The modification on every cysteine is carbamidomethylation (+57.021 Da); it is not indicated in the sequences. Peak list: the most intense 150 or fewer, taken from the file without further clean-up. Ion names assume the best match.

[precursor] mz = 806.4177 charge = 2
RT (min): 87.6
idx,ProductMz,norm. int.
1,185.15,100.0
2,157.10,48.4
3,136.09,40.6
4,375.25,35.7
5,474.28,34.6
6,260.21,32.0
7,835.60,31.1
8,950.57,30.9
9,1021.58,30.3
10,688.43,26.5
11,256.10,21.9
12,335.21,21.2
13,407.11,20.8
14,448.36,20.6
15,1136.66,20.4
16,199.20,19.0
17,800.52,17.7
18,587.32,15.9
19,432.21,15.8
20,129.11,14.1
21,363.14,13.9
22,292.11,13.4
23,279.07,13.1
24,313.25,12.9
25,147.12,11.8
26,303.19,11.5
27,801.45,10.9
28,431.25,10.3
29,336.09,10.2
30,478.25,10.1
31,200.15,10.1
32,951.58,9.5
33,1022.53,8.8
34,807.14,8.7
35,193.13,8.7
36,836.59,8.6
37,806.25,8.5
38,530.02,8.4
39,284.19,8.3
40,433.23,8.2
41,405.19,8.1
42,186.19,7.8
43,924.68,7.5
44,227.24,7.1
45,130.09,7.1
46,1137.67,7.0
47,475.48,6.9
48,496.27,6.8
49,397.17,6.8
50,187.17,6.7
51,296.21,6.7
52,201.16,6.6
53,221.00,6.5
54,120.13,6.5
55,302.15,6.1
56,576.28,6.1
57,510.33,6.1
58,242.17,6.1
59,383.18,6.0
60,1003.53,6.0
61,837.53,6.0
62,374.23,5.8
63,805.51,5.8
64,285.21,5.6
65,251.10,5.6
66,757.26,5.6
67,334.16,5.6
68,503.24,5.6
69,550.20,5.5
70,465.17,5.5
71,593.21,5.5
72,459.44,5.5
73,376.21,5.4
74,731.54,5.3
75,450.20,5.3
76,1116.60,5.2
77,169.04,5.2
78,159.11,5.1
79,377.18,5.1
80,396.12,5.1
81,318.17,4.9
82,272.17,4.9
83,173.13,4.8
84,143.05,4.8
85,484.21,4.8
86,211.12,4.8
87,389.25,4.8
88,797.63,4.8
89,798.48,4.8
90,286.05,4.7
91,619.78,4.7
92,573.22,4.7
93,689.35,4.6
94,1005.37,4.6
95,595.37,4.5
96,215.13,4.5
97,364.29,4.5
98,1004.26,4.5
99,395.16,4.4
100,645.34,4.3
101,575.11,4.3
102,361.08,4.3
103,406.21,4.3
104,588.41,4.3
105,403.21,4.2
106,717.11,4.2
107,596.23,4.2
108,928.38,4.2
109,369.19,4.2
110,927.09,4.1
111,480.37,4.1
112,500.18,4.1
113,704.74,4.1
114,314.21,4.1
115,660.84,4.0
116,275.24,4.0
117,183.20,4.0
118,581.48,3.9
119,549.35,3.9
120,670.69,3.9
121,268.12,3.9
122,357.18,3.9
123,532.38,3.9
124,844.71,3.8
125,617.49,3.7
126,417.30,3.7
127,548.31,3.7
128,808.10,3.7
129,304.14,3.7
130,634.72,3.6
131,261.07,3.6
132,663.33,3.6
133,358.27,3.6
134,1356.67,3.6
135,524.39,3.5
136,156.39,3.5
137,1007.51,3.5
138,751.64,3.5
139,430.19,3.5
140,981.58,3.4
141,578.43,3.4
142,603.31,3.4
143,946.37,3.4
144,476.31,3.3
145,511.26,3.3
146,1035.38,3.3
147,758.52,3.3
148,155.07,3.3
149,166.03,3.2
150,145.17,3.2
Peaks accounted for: 147.12 [y1], 260.21 [y2], 375.25 [y3], 474.28 [y4], 587.32 [y5], 688.43 [y6], 835.60 [y7], 950.57 [y8], 1021.58 [y9], 1136.66 [y10], 1356.67 [y12], 185.15 [b2], 256.10 [b3], 313.25 [b4], 129.11 [y1-H2O], 242.17 [y2-H2O], 357.18 [y3-H2O], 1003.53 [y9-H2O], 573.22 [b6-H2O], 1007.51 [b10-H2O], 157.10 [a2], 448.36 [a5], 120.13 [F immonium], 136.09 [Y immonium], 376.21 [y3+i], 475.48 [y4+i], 588.41 [y5+i], 689.35 [y6+i], 836.59 [y7+i], 951.58 [y8+i], 1022.53 [y9+i], 1137.67 [y10+i]
Candidate: IAAGYDADFTIVDLK [0.99]
PTMs: none; Formula: C74H114N16O24; Calculated monoisotopic mass: 1610.8192 Da; Precursor mass error: +1.0 ppm; Matched intensity: 46%; Bond coverage: 13 of 14; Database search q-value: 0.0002; Neutral mass: 1610.821 Da; Order taken from the database: I1-A2

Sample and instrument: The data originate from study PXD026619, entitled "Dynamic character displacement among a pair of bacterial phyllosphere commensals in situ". Organisms in this study: Rhizobium sp. Leaf68 and Sphingomonas sp. Leaf257. Proteolysis: trypsin. Fragmentation by HCD; spectra measured on Orbitrap Fusion. Fragment masses are of low resolution, good to about 0.5 m/z.